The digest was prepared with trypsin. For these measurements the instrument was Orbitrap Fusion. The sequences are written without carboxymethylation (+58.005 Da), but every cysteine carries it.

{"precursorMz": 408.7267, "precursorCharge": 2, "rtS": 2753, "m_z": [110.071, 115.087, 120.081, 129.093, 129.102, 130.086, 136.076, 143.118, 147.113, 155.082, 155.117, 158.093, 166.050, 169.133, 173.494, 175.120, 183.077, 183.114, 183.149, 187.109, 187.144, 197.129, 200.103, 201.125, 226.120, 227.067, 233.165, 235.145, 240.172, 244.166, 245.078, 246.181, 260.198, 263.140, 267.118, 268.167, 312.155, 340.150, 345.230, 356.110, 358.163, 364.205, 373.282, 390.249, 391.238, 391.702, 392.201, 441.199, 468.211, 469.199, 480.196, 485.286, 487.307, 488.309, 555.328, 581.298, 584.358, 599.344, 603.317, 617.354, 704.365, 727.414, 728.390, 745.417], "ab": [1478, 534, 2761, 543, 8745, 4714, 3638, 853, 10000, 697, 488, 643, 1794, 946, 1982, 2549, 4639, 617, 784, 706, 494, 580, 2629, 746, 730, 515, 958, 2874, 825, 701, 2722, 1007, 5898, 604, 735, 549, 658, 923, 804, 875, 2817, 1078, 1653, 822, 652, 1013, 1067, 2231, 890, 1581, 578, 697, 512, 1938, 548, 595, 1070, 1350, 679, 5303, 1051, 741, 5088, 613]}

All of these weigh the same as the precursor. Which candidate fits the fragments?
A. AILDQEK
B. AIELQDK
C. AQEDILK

Option C, AQEDILK.

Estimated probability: 99%
Annotation:
m/z 129.102: y1-H2O
m/z 130.086: y1-NH3
m/z 147.113: y1
m/z 183.077: b2-NH3
m/z 200.103: b2
m/z 227.067: int(ED-H2O)
m/z 245.078: int(ED)
m/z 260.198: y2
m/z 340.150: int(EDI-H2O)
m/z 358.163: int(EDI)
m/z 364.205: y6-H2O++
m/z 373.282: y3
m/z 488.309: y4
m/z 599.344: y5-H2O
m/z 617.354: y5
m/z 728.390: y6-NH3
m/z 745.417: y6